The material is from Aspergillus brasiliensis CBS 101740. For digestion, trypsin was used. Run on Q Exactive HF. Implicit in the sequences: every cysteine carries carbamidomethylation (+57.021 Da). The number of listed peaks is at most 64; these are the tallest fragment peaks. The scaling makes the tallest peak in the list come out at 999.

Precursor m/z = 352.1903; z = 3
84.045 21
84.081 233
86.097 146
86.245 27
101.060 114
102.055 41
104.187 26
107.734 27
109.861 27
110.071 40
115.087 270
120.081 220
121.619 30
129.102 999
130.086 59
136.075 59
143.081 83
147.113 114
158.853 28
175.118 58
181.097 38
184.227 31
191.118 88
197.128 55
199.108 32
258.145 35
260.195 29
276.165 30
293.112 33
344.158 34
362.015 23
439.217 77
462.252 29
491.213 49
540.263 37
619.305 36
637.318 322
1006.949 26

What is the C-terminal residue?
Lysine, symbol K.

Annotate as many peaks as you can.
y1 +K at 147.113, y3 +YE at 439.217, y4 +T at 540.263, y5 +P at 637.318, b2 +AA at 143.081, y1-H2O at 129.102, y1-NH3 at 130.086, y2-H2O at 258.145, y5-H2O at 619.305, a2 at 115.087, internal PTYE at 491.213, E-H2O immonium at 84.045, K-NH3 immonium at 84.081, E immonium at 102.055, F immonium at 120.081, Y immonium at 136.075

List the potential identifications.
{"AAFKPTYEK": "very high"}

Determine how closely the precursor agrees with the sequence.
The computed m/z is 352.1904; the error is therefore -0.4 ppm.

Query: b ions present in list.
b2.

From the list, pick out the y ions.
y1, y3, y4 and y5.

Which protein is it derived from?
5-methyltetrahydropteroyltriglutamate--homocysteine S-methyltransferase (ASPBRDRAFT_31046, A0A1L9UI03), residues 229 to 237.